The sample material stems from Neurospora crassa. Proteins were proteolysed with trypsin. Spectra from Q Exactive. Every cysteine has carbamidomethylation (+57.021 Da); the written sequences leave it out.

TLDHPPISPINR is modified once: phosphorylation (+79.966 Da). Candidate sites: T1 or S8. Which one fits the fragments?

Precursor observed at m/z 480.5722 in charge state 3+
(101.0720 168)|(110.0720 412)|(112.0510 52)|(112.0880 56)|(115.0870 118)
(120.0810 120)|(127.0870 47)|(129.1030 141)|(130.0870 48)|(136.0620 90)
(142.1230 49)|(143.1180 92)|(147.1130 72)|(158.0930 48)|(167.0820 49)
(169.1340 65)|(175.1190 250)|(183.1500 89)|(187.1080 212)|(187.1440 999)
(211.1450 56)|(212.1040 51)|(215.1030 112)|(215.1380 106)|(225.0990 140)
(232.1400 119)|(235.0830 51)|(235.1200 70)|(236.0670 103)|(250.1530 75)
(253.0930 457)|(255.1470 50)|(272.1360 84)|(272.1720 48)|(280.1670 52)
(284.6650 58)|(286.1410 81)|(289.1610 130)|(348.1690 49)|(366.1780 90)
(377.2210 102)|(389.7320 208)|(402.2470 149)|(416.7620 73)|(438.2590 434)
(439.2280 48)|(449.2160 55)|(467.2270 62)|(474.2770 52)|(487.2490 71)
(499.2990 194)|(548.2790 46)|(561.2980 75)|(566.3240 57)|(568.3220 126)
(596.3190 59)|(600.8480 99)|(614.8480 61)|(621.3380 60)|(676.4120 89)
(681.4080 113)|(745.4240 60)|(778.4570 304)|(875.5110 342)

The location is S8: TLDHPPIS[+79.9663]PINR. ion(s): b2 at 215.1380, b4 at 467.2270 and y8++ at 487.2490 | fits: S8 | does not fit: T1.

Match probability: 0.99
Identified fragments:
imm(H): 110.0720
imm(R-NH3): 112.0880
y1-NH3: 158.0930
y1: 175.1190
internal PI-CO: 183.1500
a2: 187.1440
internal PI: 211.1450
b2: 215.1380
internal DH-CO: 225.0990
internal HP: 235.1200
y4++: 250.1530
internal DH: 253.0930
y2-NH3: 272.1360
y5-H3PO4++: 284.6650
y2: 289.1610
internal LDH: 366.1780
y7-H3PO4++: 389.7320
y3: 402.2470
y8-H3PO4++: 438.2590
a4: 439.2280
b4-H2O: 449.2160
b4: 467.2270
y8++: 487.2490
y4: 499.2990
y5-H3PO4: 568.3220
y6-H3PO4: 681.4080
y7-H3PO4: 778.4570
y8-H3PO4: 875.5110